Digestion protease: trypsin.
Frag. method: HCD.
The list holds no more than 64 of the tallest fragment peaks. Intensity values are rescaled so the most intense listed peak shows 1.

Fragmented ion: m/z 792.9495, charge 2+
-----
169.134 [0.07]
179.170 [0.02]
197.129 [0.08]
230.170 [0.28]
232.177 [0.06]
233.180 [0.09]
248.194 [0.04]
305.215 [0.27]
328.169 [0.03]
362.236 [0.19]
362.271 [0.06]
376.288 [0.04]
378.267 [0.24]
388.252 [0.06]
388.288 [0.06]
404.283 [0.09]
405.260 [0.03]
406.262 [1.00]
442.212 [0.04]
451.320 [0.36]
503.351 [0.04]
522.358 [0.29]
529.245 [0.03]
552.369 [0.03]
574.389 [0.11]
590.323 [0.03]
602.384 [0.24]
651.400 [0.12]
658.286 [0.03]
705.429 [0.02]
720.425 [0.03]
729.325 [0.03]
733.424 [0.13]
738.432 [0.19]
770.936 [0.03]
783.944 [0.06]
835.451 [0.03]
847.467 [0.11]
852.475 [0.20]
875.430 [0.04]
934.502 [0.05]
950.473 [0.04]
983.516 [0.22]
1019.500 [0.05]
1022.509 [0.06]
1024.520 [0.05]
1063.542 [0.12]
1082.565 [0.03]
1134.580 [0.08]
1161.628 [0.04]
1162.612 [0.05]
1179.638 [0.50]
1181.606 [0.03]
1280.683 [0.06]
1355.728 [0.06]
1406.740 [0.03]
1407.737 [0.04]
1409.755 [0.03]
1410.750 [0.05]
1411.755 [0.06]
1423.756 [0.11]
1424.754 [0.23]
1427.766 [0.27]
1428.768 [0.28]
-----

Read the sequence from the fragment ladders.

A precursor at m/z 792.9495 with charge 2+ means a neutral mass of 1583.884 Da.

The y series goes from the C-terminus, and its starting value is water plus a proton (19.018):
y1 451.320: +432.302 = K(+304.21)
y2 522.358: +71.038 = A
y3 651.400: +129.042 = E
y4 738.432: +87.032 = S
y5 852.475: +114.043 = N
y6 983.516: +131.041 = M
y8 1179.638: +196.122 = maybe P + V; order not shown
Gap between the last y ion and the whole peptide (MH+): 405.25 = T with the terminal +304.21

b series, read from the N-terminus, beginning at a proton (1.007):
b1 406.262: +405.255 = T with the terminal +304.21
b3 602.384: +196.122 = maybe P + V; order not shown
b4 733.424: +131.040 = M
b5 847.467: +114.043 = N
b6 934.502: +87.035 = S
b7 1063.542: +129.040 = E
b8 1134.580: +71.038 = A
What remains between the final b ion and the whole peptide (MH+, less water)? 432.30 = K(+304.21)

Sequence with mass gaps: [+304.2071]-T<196.122>MNSEAK[+304.2071].

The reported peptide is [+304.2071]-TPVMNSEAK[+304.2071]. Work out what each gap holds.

196.122: PV, 196.121 by calculation
The whole peptide comes to 1583.884 Da, against 1583.884 measured.

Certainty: confident, 99%
Annotated peaks: 169.134 -> internal PV-CO, 197.129 -> internal PV, 305.215 -> tag ion, 328.169 -> internal PVM, 378.267 -> a1, 406.262 -> b1, 442.212 -> internal PVMN, 451.320 -> y1, 522.358 -> y2, 529.245 -> internal PVMNS, 574.389 -> a3, 590.323 -> y8^2+, 602.384 -> b3, 651.400 -> y3, 658.286 -> internal PVMNSE, 705.429 -> a4, 720.425 -> y4-H2O, 733.424 -> b4, 738.432 -> y4, 783.944 -> precursor-H2O^2+, 835.451 -> y5-NH3, 847.467 -> b5, 852.475 -> y5, 934.502 -> b6, 983.516 -> y6, 1063.542 -> b7, 1134.580 -> b8, 1161.628 -> y8-H2O, 1162.612 -> y8-NH3, 1179.638 -> y8